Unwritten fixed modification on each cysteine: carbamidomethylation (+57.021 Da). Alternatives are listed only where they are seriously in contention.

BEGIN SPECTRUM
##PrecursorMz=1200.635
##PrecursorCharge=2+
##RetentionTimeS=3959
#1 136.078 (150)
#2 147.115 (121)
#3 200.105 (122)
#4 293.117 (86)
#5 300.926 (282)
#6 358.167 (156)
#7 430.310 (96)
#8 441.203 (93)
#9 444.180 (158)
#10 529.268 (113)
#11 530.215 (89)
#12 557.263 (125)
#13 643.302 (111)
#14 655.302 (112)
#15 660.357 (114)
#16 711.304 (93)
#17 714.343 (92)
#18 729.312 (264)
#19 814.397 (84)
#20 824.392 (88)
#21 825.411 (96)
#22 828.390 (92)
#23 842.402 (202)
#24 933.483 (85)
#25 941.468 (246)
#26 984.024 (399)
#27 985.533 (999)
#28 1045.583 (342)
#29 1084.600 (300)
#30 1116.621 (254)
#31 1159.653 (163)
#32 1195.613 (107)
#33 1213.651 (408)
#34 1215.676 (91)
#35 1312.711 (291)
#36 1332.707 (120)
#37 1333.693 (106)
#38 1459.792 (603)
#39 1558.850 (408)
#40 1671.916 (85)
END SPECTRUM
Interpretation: AQDELGDIVFVEVPEVDDVLAK
Assignment confidence: 0.99
Elemental formula: C107H170N24O38
Monoisotopic mass: 2399.2108 Da
Bond coverage: 13 of 21
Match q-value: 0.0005
Taxon: Brochothrix thermosphacta
Precursor neutral mass: 2399.255 Da
Cleavage: one end was not made by the enzyme
Order not shown by the fragments: A1-Q2, D3-E4, G6-D7, P14-V16, V19-A21
Ions assigned:
mz,ion
147.115,y1+
200.105,b2+
358.167,DEL internal
430.310,y4+
441.203,PEVD internal
444.180,b4+
529.268,a5+
557.263,b5+
655.302,PEVDDV internal
660.357,y6+
711.304,b7-H2O+
729.312,b7+
824.392,b8-H2O+
842.402,b8+
941.468,b9+
985.533,y9+
1084.600,y10+
1195.613,y11-H2O+
1213.651,y11+
1312.711,y12+
1459.792,y13+
1558.850,y14+
1671.916,y15+

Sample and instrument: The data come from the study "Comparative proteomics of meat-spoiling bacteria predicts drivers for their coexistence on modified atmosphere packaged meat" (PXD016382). Sample details: material: bacterial cells; medium: meat simulation medium; time: exponential growth phase. Cleaved with trypsin. MS/MS on Q Exactive HF-X, fragmentation by HCD.